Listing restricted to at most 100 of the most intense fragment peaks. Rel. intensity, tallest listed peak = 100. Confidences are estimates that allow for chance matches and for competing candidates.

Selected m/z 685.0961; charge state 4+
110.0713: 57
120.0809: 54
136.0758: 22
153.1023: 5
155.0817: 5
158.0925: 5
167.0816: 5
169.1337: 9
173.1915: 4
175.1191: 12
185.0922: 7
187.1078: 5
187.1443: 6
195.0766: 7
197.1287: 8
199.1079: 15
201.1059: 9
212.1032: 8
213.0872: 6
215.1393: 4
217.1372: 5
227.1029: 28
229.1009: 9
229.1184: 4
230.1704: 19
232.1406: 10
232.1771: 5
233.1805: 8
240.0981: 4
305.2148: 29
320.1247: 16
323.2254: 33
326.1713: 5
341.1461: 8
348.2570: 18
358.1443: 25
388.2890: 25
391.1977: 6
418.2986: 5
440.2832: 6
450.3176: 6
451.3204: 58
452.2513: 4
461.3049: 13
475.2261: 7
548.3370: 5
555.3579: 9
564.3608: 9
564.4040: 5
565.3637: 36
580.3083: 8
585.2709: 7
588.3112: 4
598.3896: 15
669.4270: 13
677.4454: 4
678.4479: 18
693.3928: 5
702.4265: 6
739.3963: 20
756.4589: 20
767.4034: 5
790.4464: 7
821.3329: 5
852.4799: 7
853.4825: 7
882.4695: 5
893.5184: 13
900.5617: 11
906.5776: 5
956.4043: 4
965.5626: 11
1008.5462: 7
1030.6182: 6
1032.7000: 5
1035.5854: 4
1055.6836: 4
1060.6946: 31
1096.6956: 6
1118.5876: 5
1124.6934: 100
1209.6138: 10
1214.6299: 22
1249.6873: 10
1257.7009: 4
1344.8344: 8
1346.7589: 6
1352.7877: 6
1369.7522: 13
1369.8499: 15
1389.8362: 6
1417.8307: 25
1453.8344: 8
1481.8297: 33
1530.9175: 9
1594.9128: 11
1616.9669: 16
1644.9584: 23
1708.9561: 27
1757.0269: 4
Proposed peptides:
  FGDVEADSPVEQTIIQDHSAFK[TMTpro] - probable
Modifications: a TMTpro tag on K22 | Precursor error: -0.5 ppm | Bond coverage: 9 of 21 | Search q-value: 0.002 | From protein: Dmx-like 2 (Dmxl2, F1M3W5) | Neutral mass: 2736.355 Da | Order taken from the database: F1-D3, V4-S8, P9-I14, I15-Q16
Identified fragments: 451.3204 = y1 | 598.3896 = y2 | 669.4270 = y3 | 756.4589 = y4 | 893.5184 = y5 | 1008.5462 = y6 | 1249.6873 = y8 | 320.1247 = b3 | 821.3329 = b8 | 1118.5876 = y7-H2O | 326.1713 = internal PVE | 110.0713 = imm H | 120.0809 = imm F | 305.2148 = whole tag

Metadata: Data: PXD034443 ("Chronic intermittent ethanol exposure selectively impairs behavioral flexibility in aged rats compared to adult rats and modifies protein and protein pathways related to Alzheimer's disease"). The sample originates from Rattus norvegicus. Experimental condition: material: hippocampus; time: young adult (8 weeks old at start); tmt mix: ethanol gavage and water gavage rats; fraction: 10. enzyme=trypsin. The experiment used Q Exactive HF as its mass spectrometer.